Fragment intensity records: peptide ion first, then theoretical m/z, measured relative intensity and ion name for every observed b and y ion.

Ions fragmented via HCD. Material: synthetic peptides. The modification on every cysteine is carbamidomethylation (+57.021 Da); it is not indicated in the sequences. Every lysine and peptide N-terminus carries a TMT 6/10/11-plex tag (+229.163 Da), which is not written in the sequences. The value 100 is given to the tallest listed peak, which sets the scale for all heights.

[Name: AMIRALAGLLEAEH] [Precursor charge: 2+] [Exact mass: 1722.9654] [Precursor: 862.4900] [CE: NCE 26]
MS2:
156.0768	50 (y1)
285.1194	10 (y2)
301.2073	2 (b1)
356.1565	13 (y3)
485.1991	7 (y4)
598.2831	7 (y5)
684.9153	19 (b11++)
701.4330	2 (b4)
720.4339	13 (b12++)
768.3887	4 (y7)
784.9552	100 (b13++)
885.5541	3 (b6)
956.5912	5 (b7)
1126.6968	8 (b9)
1179.6481	2 (y11)
1239.7809	7 (b10)
1368.8235	12 (b11)
1439.8606	9 (b12)
1568.9032	26 (b13)
//

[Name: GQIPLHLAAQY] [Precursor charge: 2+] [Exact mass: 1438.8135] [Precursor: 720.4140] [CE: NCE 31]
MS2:
310.1397	3 (y2)
381.1768	1 (y3)
415.2502	6 (b2)
438.2687	100 (b6++)
494.8107	52 (b7++)
528.3343	23 (b3)
530.3292	67 (b8++)
565.8478	40 (b9++)
625.3871	3 (b4)
629.8771	18 (b10++)
702.3569	3 (y6)
738.4711	57 (b5)
875.5300	13 (b6)
912.4938	3 (y8)
988.6141	4 (b7)
1059.6512	4 (b8)
1130.6884	3 (b9)
//

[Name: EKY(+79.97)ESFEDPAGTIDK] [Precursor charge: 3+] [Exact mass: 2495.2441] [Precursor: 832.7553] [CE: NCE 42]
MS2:
358.7390	4 (b2++)
359.2128	14 (b1)
376.2757	100 (y1)
480.2538	4 (b3++)
491.3027	45 (y2)
544.7751	12 (b4++)
588.2911	8 (b5++)
604.3867	21 (y3)
661.8253	7 (b6++)
705.4344	10 (y4)
716.4707	5 (b2)
726.3466	14 (b7++)
762.4559	35 (y5)
783.8601	51 (b8++)
833.4930	19 (y6)
930.5458	44 (y7)
959.5004	4 (b3)
1045.5728	3 (y8)
1088.5430	4 (b4)
1322.6434	2 (b6)
1451.6860	2 (b7)
1566.7129	4 (b8)
//

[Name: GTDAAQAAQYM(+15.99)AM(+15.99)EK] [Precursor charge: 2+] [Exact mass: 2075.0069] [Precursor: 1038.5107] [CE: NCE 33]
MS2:
287.1917	7 (b1)
376.2757	39 (y1)
388.2393	8 (b2)
503.2663	100 (b3)
505.3183	18 (y2)
574.3034	24 (b4)
645.3405	32 (b5)
652.3537	8 (y3)
723.3909	7 (y4)
773.3991	38 (b6)
844.4362	33 (b7)
870.4263	3 (y5)
915.4733	25 (b8)
1043.5319	25 (b9)
1161.5481	3 (y7)
1206.5952	12 (b10)
1232.5852	2 (y8)
1353.6306	3 (b11)
1424.6677	1 (b12)
1431.6809	1 (y10)
1573.7551	3 (y12)
//

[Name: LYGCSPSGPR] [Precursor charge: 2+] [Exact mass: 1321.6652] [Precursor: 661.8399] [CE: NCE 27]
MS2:
175.1190	15 (y1)
272.1717	5 (y2)
329.1932	8 (y3)
343.2543	100 (b1)
506.3176	33 (b2)
513.2780	18 (y5)
563.3391	6 (b3)
600.3100	13 (y6)
723.3697	17 (b4)
760.3406	10 (y7)
810.4017	43 (b5)
817.3621	40 (y8)
980.4254	73 (y9)
994.4865	21 (b7)
1051.5081	25 (b8)
//

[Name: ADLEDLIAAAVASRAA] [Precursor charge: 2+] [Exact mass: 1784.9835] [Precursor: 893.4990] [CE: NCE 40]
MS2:
161.0921	2 (y2)
301.2073	24 (b1)
317.1932	6 (y3)
404.2252	8 (y4)
416.2343	100 (b2)
475.2623	9 (y5)
529.3184	15 (b3)
574.3307	6 (y6)
645.3679	7 (y7)
658.3609	16 (b4)
716.4050	10 (y8)
773.3879	75 (b5)
787.4421	16 (y9)
813.4567	5 (b14++)
886.4719	48 (b6)
900.5261	10 (y10)
999.5560	13 (b7)
1013.6102	33 (y11)
1070.5931	10 (b8)
1128.6372	11 (y12)
1141.6302	7 (b9)
1212.6674	5 (b10)
1257.6797	7 (y13)
1311.7357	1 (b11)
1370.7638	17 (y14)
1485.7908	6 (y15)
//

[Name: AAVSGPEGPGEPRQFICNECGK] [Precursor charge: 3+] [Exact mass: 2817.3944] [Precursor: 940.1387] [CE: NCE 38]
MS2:
301.2073	65 (b1)
372.2444	100 (b2)
376.2757	15 (y1)
433.2972	25 (y2)
471.3128	66 (b3)
558.3448	37 (b4)
593.3278	28 (y3)
615.3663	32 (b5)
717.8806	5 (b13++)
722.3704	9 (y4)
781.9099	2 (b14++)
819.4081	83 (y11++)
836.4134	11 (y5)
841.4617	29 (b7)
855.4441	3 (b15++)
898.4832	18 (b8)
960.9666	5 (y14++)
989.4772	20 (y15++)
996.4440	15 (y6)
1052.5574	5 (b10)
1102.5249	6 (y17++)
1109.5281	6 (y7)
1113.5442	2 (b19++)
1131.0356	8 (y18++)
1174.5516	12 (y19++)
1181.6000	20 (b11)
1224.0859	5 (y20++)
1256.5964	5 (y8)
1259.6045	5 (y21++)
1384.6550	2 (y9)
1637.8090	2 (y11)
//

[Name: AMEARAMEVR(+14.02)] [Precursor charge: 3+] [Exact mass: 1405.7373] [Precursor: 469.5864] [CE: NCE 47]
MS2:
189.1346	100 (y1)
288.2030	81 (y2)
301.2073	70 (b1)
394.7180	17 (b5++)
417.2456	15 (y3)
423.7343	16 (y7++)
432.2478	55 (b2)
495.7567	4 (b7++)
548.2861	19 (y4)
560.2781	10 (b8++)
561.2904	49 (b3)
619.3232	32 (y5)
632.3275	13 (b4)
//

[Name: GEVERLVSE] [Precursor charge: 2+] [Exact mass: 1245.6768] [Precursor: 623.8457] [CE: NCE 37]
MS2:
148.0604	18 (y1)
235.0925	69 (y2)
287.1917	11 (b1)
334.1609	5 (y3)
400.7268	100 (b5++)
416.2343	47 (b2)
447.2449	2 (y4)
457.2689	26 (b6++)
506.8031	42 (b7++)
515.3027	76 (b3)
550.3191	41 (b8++)
603.3461	40 (y5)
644.3453	50 (b4)
732.3887	9 (y6)
800.4464	3 (b5)
831.4570	30 (y7)
960.4996	16 (y8)
1012.5989	2 (b7)
//

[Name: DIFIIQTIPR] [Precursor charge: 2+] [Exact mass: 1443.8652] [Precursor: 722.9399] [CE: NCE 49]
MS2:
175.1190	29 (y1)
272.1717	28 (y2)
345.1971	100 (b1)
385.2558	4 (y3)
458.2812	38 (b2)
486.3035	2 (y4)
605.3496	54 (b3)
614.3621	1 (y5)
718.4337	22 (b4)
727.4461	1 (y6)
831.5178	4 (b5)
1100.6826	1 (y9)
//

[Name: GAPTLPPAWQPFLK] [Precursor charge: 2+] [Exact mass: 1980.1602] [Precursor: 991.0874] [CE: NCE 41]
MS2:
287.1917	44 (b1)
358.2288	89 (b2)
376.2757	58 (y1)
455.2816	11 (b3)
489.3598	27 (y2)
556.3292	94 (b4)
636.4282	12 (y3)
656.8844	6 (y9++)
669.4133	64 (b5)
733.4810	100 (y4)
766.4661	4 (b6)
861.5396	6 (y5)
934.5559	8 (b8)
1047.6189	6 (y6)
1118.6560	3 (y7)
1120.6353	2 (b9)
1215.7087	6 (y8)
1248.6938	2 (b10)
1312.7615	11 (y9)
//